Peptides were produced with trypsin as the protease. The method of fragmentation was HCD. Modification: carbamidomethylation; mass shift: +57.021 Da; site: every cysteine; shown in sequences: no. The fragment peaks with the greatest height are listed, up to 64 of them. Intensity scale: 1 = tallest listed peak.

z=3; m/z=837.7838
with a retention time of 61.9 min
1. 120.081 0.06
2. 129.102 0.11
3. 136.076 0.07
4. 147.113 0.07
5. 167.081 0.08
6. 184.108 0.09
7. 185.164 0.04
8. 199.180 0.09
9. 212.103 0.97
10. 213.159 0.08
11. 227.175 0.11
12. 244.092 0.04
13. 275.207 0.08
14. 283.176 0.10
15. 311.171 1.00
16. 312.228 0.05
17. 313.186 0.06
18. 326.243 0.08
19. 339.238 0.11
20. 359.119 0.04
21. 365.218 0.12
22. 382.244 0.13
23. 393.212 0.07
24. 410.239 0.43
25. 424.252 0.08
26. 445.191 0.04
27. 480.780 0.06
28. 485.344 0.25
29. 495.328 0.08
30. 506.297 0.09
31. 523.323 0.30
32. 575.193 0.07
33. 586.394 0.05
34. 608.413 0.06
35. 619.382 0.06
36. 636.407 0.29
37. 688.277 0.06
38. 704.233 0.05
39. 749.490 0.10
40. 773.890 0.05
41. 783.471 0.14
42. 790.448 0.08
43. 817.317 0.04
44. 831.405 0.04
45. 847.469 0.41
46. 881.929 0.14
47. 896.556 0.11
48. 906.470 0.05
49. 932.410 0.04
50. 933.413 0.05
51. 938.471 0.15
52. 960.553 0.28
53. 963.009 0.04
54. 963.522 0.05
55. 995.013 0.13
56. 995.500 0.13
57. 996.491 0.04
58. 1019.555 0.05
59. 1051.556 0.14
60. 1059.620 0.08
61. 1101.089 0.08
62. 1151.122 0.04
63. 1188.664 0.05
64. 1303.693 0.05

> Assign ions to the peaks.
311.17 b3, 212.10 b2, 410.24 b4, 847.47 y8, 523.32 b5, 636.41 b6, 960.55 y9, 485.34 y4, 938.47 y17++, 783.47 y8-CH4SO, 1051.56 y19++, 881.93 y16++, 382.24 a4, 995.01 y18++, 339.24 int PLK, 896.56 y9-CH4SO, 227.18 int LL, 129.10 y1-H2O, 749.49 b7, 283.18 a3, 506.30 b5-NH3, 184.11 a2, 199.18 int LL-CO, 495.33 a5, 790.45 y7, 326.24 int VLL, 275.21 y2, 213.16 int VL, 1059.62 y10, 1101.09 y20++, 147.11 y1, 393.21 b4-NH3, 480.78 y9++, 619.38 b6-NH3, 313.19 int NVV, 608.41 a6, 586.39 y5, 1019.56 y19-CH4SO++, 906.47 y17-CH4SO++, 312.23 int VVL, 1188.66 y11, 773.89 y14++, 1303.69 y12, 445.19 int LTDD, 359.12 int DDQ, 831.41 y15++, 963.01 y18-CH4SO++, 244.09 int DQ, 185.16 int VL-CO

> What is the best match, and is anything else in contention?
PNVVLLLTDDQDEVLGGM(+15.99)TPLKK
P(correct): 0.99

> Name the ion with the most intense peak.
m/z 311.171 represents b3, namely the first 3 residues (PNV), charge 1+.